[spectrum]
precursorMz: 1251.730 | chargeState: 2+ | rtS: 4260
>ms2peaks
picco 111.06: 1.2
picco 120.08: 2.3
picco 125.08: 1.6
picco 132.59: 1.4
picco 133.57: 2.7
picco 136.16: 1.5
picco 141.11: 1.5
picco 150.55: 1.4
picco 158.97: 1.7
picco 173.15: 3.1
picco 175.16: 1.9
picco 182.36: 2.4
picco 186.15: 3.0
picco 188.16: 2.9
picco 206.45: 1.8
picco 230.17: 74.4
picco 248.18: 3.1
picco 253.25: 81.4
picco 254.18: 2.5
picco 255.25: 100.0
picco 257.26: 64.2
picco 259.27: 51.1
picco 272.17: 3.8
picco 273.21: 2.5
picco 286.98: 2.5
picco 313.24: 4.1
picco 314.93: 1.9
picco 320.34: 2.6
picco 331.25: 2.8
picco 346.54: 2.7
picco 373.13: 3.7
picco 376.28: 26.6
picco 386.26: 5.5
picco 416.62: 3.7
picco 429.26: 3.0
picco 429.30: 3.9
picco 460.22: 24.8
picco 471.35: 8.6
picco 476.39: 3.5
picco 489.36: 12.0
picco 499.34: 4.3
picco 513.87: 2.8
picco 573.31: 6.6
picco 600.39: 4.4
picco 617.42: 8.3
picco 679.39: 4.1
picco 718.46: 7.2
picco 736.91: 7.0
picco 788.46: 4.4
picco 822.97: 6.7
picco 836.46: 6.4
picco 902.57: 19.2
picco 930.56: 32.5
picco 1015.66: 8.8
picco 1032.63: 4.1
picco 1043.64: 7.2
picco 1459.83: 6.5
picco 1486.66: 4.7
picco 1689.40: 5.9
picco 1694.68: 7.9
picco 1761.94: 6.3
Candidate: [TMT6plex]-DDLK[TMT6plex]LPTDDSLLTQIK[TMT6plex]
Certainty: highly likely
Not ruled out: none
Formula: C103[13C]12H195N22[15N]3O35 | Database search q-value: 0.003 | Stretches of unproven order: D1-D2, P6-L11
Labelled peaks: whole tag = 230.17; y1 = 376.28; b2 = 460.22; y2-H2O = 471.35; y2 = 489.36; b3 = 573.31; y3-NH3 = 600.39; y3 = 617.42; y4 = 718.46; b11^2+ = 836.46; a4 = 902.57; b4 = 930.56; a5 = 1015.66; b5 = 1043.64; y11 = 1459.83

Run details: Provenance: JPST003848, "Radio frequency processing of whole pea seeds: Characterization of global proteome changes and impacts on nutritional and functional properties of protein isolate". Organism of origin: Lathyrus oleraceus subsp. oleraceus. Experimental condition: material: seed protein isolate. Protein cleavage by trypsin. MS used: Q Exactive.